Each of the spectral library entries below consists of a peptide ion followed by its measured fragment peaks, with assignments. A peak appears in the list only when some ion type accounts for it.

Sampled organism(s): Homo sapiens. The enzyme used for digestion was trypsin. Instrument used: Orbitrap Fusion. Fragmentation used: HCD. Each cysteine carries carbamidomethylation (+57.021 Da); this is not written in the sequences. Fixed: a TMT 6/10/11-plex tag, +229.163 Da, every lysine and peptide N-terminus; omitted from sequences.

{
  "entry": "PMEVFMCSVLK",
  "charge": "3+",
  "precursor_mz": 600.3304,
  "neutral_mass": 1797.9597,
  "data": [
  {"mz": 489.359, "intensity": 100, "assignment": "y(2)"},
  {"mz": 833.443, "intensity": 88, "assignment": "b(5)"},
  {"mz": 376.275, "intensity": 83, "assignment": "y(1)"},
  {"mz": 686.374, "intensity": 66, "assignment": "b(4)"},
  {"mz": 120.081, "intensity": 44, "assignment": "imm. F"},
  {"mz": 230.170, "intensity": 33, "assignment": "whole tag"},
  {"mz": 675.460, "intensity": 24, "assignment": "y(4)"},
  {"mz": 587.306, "intensity": 24, "assignment": "b(3)"},
  {"mz": 588.427, "intensity": 24, "assignment": "y(3)"},
  {"mz": 964.486, "intensity": 23, "assignment": "b(6)"},
  {"mz": 104.053, "intensity": 18, "assignment": "imm. M"},
  {"mz": 1193.531, "intensity": 13, "assignment": "b(8)-H2O"},
  {"mz": 133.043, "intensity": 9, "assignment": "imm. C(cam)"},
  {"mz": 805.454, "intensity": 7, "assignment": "a(5)"},
  {"mz": 1211.550, "intensity": 6, "assignment": "b(8)"},
  {"mz": 1124.524, "intensity": 5, "assignment": "b(7)"}
]
}
Conf.: confident